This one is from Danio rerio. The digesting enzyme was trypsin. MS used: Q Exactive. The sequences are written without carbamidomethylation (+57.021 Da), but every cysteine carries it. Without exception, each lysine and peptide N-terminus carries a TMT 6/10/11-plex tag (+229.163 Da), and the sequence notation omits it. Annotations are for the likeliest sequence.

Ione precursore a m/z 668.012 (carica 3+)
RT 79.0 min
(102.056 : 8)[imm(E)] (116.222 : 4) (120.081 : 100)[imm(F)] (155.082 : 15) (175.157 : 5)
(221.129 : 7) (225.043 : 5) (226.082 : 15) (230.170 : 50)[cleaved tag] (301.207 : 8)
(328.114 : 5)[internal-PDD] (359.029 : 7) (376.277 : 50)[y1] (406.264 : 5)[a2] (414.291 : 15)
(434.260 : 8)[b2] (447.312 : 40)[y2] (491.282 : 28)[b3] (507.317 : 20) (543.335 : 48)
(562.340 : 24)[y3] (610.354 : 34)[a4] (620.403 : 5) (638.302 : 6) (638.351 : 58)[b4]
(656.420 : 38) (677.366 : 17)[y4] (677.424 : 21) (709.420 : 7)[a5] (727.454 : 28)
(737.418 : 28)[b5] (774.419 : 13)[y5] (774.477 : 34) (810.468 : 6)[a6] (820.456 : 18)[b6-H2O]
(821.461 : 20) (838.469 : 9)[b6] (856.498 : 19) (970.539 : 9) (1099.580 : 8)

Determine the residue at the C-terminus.
Lysine, K.

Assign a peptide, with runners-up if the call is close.
  GFGFVTFENPDDAK 0.99

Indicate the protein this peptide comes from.
Cold-inducible RNA-binding protein A (cirbpa, Q566W6), residues 47 to 60.